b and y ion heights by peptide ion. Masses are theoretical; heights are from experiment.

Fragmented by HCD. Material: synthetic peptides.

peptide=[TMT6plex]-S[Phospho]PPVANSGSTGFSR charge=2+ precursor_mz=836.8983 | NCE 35
175.119 Th, 150 = y1
262.151 Th, 30 = y2
397.169 Th, 940 = b1
409.219 Th, 20 = y3
466.241 Th, 50 = y4
567.289 Th, 40 = y5
590.291 Th, 40 = y12²⁺
638.818 Th, 340 = y13²⁺
654.321 Th, 20 = y6
690.343 Th, 30 = b4
711.342 Th, 60 = y7
761.380 Th, 20 = b5
798.374 Th, 80 = y8
875.423 Th, 10 = b6
912.417 Th, 90 = y9
983.454 Th, 150 = y10
1082.522 Th, 40 = y11
1179.575 Th, 220 = y12
1276.628 Th, 1000 = y13

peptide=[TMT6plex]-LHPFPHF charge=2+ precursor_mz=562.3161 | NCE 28
303.145 Th, 180 = y2
343.254 Th, 100 = b1
362.721 Th, 190 = b4²⁺
400.198 Th, 840 = y3
411.247 Th, 50 = b5²⁺
479.777 Th, 380 = b6²⁺
480.313 Th, 350 = b2
547.266 Th, 30 = y4
577.366 Th, 60 = b3
644.319 Th, 110 = y5
724.434 Th, 1000 = b4
781.378 Th, 10 = y6
821.487 Th, 20 = b5

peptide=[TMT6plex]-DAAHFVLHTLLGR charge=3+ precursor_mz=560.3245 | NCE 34
175.119 Th, 100 = y1
232.140 Th, 30 = y2
312.669 Th, 1000 = b4²⁺
345.224 Th, 30 = y3
348.711 Th, 260 = y6²⁺
386.203 Th, 940 = b5²⁺
405.253 Th, 110 = y7²⁺
416.234 Th, 30 = b2
435.737 Th, 500 = b6²⁺
454.787 Th, 70 = y8²⁺
458.309 Th, 110 = y4
487.271 Th, 390 = b3
492.279 Th, 150 = b7²⁺
528.322 Th, 70 = y9²⁺
559.356 Th, 390 = y5
611.333 Th, 60 = b9²⁺
624.330 Th, 390 = b4
667.875 Th, 30 = b10²⁺
696.415 Th, 540 = y6
771.399 Th, 130 = b5
809.499 Th, 410 = y7
870.467 Th, 120 = b6
908.568 Th, 240 = y8
983.551 Th, 110 = b7
1055.636 Th, 70 = y9

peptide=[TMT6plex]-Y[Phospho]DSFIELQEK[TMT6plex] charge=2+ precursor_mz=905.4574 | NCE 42
376.276 Th, 980 = y1
473.200 Th, 320 = b1
505.318 Th, 470 = y2
588.227 Th, 1000 = b2
633.377 Th, 360 = y3
675.259 Th, 450 = b3
746.461 Th, 280 = y4
822.327 Th, 510 = b4
875.504 Th, 170 = y5
935.411 Th, 380 = b5
988.588 Th, 60 = y6
1064.454 Th, 420 = b6
1177.538 Th, 100 = b7
1222.688 Th, 60 = y8
1305.597 Th, 40 = b8

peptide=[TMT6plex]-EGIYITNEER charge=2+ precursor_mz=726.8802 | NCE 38
175.119 Th, 840 = y1
304.162 Th, 640 = y2
359.213 Th, 310 = b1
416.234 Th, 350 = b2
433.204 Th, 40 = y3
529.318 Th, 540 = b3
547.247 Th, 60 = y4
648.295 Th, 110 = y5
692.382 Th, 1000 = b4
761.379 Th, 120 = y6
805.466 Th, 350 = b5
906.513 Th, 190 = b6
924.442 Th, 200 = y7
1020.556 Th, 100 = b7
1094.548 Th, 340 = y9
1149.599 Th, 110 = b8

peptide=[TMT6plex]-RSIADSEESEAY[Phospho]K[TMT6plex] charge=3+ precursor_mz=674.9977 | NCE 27
293.697 Th, 40 = b3²⁺
329.216 Th, 70 = b4²⁺
345.675 Th, 120 = y3²⁺
376.276 Th, 160 = y1
386.729 Th, 1000 = b5²⁺
410.196 Th, 50 = y4²⁺
453.712 Th, 120 = y5²⁺
494.767 Th, 160 = b7²⁺
559.288 Th, 430 = b8²⁺
602.804 Th, 230 = b9²⁺
619.305 Th, 190 = y2
667.325 Th, 810 = b10²⁺
690.343 Th, 310 = y3
702.844 Th, 280 = b11²⁺
819.385 Th, 50 = y4
824.359 Th, 130 = b12²⁺
906.417 Th, 180 = y5
1251.534 Th, 230 = y8

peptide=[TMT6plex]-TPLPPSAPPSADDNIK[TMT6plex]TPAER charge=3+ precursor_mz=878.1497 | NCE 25
175.119 Th, 150 = y1
331.218 Th, 830 = b1
465.782 Th, 30 = y6²⁺
472.251 Th, 80 = y4
522.324 Th, 30 = y7²⁺
541.355 Th, 590 = b3
573.299 Th, 50 = y5
579.346 Th, 590 = y8²⁺
636.859 Th, 510 = y9²⁺
638.407 Th, 20 = b4
729.891 Th, 20 = y11²⁺
822.492 Th, 50 = b6
870.460 Th, 510 = y14²⁺
893.529 Th, 300 = b7
905.978 Th, 70 = y15²⁺
930.557 Th, 40 = y6
949.495 Th, 40 = y16²⁺
998.021 Th, 100 = y17²⁺
1030.575 Th, 70 = b16²⁺
1046.547 Th, 1000 = y18²⁺
1081.099 Th, 110 = b17²⁺
1151.616 Th, 950 = y20²⁺
1157.684 Th, 30 = y8
1229.665 Th, 160 = b20²⁺
1272.711 Th, 20 = y9
1360.731 Th, 130 = b12
1475.758 Th, 150 = b13
1642.860 Th, 30 = y13

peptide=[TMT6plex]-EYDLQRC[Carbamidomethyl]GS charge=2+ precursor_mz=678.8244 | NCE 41
106.050 Th, 30 = y1
163.071 Th, 20 = y2
323.102 Th, 120 = y3
359.213 Th, 310 = b1
479.203 Th, 70 = y4
517.777 Th, 100 = b6²⁺
522.276 Th, 140 = b2
597.792 Th, 20 = b7²⁺
607.262 Th, 50 = y5
626.303 Th, 20 = b8²⁺
637.303 Th, 1000 = b3
720.346 Th, 460 = y6
750.387 Th, 230 = b4
835.373 Th, 50 = y7
878.446 Th, 110 = b5
998.436 Th, 90 = y8

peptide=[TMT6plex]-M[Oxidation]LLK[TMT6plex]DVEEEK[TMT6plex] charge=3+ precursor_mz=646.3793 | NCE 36
376.276 Th, 470 = y1
377.206 Th, 170 = b1
480.819 Th, 60 = b4²⁺
490.290 Th, 70 = b2
505.318 Th, 370 = y2
538.333 Th, 560 = b5²⁺
587.867 Th, 100 = b6²⁺
603.374 Th, 50 = b3
634.361 Th, 470 = y3
652.388 Th, 100 = b7²⁺
667.882 Th, 360 = y7²⁺
716.910 Th, 90 = b8²⁺
724.424 Th, 430 = y8²⁺
763.404 Th, 510 = y4
780.966 Th, 620 = y9²⁺
862.472 Th, 1000 = y5
977.499 Th, 350 = y6
1075.659 Th, 20 = b5
1334.757 Th, 30 = y7

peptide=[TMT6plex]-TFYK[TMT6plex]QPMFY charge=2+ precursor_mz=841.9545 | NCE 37
182.081 Th, 20 = y1
329.150 Th, 110 = y2
331.218 Th, 220 = b1
460.190 Th, 10 = y3
478.286 Th, 210 = b2
499.807 Th, 320 = b4²⁺
557.243 Th, 60 = y4
563.837 Th, 1000 = b5²⁺
612.363 Th, 160 = b6²⁺
641.350 Th, 200 = b3
677.883 Th, 470 = b7²⁺
685.301 Th, 10 = y5
751.418 Th, 150 = b8²⁺
998.608 Th, 130 = b4
1042.559 Th, 80 = y6
1126.666 Th, 120 = b5
1205.623 Th, 60 = y7
1352.691 Th, 50 = y8

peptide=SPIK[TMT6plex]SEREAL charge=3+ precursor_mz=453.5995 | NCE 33
132.102 Th, 50 = y1
185.092 Th, 160 = b2
203.139 Th, 20 = y2
298.176 Th, 40 = b3
328.221 Th, 110 = b4²⁺
488.283 Th, 60 = y4
514.309 Th, 10 = b7²⁺
531.311 Th, 1000 = y7²⁺
578.830 Th, 80 = b8²⁺
587.853 Th, 710 = y8²⁺
614.348 Th, 60 = b9²⁺
617.325 Th, 50 = y5
636.380 Th, 160 = y9²⁺
704.357 Th, 400 = y6

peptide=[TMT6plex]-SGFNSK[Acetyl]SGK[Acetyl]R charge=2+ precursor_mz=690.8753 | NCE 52
175.119 Th, 1000 = y1
317.202 Th, 410 = b1
345.224 Th, 90 = y2
374.224 Th, 500 = b2
402.246 Th, 150 = y3
489.278 Th, 160 = y4
521.292 Th, 330 = b3
635.335 Th, 440 = b4
659.383 Th, 80 = y5
722.367 Th, 210 = b5
746.416 Th, 60 = y6
860.458 Th, 40 = y7
892.473 Th, 50 = b6
979.505 Th, 20 = b7
1007.527 Th, 30 = y8
1064.548 Th, 40 = y9